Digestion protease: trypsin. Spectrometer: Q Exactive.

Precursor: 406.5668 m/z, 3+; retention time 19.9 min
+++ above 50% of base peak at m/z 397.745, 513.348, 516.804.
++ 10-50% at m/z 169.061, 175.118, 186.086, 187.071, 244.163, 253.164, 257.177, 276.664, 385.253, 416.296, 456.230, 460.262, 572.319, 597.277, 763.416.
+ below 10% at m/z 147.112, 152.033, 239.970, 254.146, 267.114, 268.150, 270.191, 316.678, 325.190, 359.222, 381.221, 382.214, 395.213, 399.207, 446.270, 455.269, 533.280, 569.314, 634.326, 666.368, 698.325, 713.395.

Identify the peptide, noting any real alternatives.
1) GQLRPPLGSHR (almost certain, 99%)

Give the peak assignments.
y9++ 516.804, y4+ 456.230, y10-NH3++ 572.319, y7+ 763.416, y8++ 460.262, y1+ 175.118, b2-NH3+ 169.061, b5++ 276.664, b2+ 186.086, y5+ 569.314, y6+ 666.368, y7++ 382.214, b4+ 455.269, b6++ 325.190, b6-NH3++ 316.678, int. LR 270.191, b5-NH3++ 268.150, y3+ 399.207

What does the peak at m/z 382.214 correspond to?
The signal at m/z 382.214 is annotated y7++: the last 7 residues (PPLGSHR), charge 2+.